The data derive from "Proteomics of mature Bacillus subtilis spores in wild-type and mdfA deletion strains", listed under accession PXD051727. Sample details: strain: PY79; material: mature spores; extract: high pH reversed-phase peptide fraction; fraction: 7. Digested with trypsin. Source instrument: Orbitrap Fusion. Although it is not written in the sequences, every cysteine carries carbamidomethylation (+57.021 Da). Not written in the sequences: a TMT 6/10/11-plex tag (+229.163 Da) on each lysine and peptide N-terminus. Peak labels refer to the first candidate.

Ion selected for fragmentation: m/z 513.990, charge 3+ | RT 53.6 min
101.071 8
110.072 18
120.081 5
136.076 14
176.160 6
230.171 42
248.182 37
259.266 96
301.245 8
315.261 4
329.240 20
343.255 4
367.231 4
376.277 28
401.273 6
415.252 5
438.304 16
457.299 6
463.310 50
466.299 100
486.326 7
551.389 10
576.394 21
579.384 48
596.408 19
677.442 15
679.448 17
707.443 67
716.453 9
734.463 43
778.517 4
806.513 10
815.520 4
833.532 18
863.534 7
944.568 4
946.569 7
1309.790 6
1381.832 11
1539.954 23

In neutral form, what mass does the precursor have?
Subtract 1.00728 from the m/z and multiply the result by 3: 1538.948 Da.

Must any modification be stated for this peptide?
No, none to report.

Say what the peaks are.
376.28 is y1 +K | 463.31 is y2 +S | 576.39 is y3 +L | 677.44 is y4 +T | 734.46 is y5 +G | 833.53 is y6 +V | 329.24 is b1 +V | 466.30 is b2 +H | 579.38 is b3 +I | 707.44 is b4 +Q | 806.51 is b5 +V | 863.53 is b6 +G | 716.45 is y5-H2O | 815.52 is y6-H2O | 944.57 is y7-NH3 | 946.57 is b7-H2O | 301.25 is a1 | 438.30 is a2 | 551.39 is a3 | 679.45 is a4 | 778.52 is a5 | 101.07 is immonium Q | 110.07 is immonium H | 230.17 is whole tag

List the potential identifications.
VHIQVGTLSK
Estimated confidence: 99%
Competing matches: -

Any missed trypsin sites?
None.

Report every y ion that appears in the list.
y1, y2, y3, y4, y5 and y6.

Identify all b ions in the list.
b1, b2, b3, b4, b5 and b6.

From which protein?
8-amino-7-oxononanoate synthase 1 (kbl, O31777), residues 231 to 240.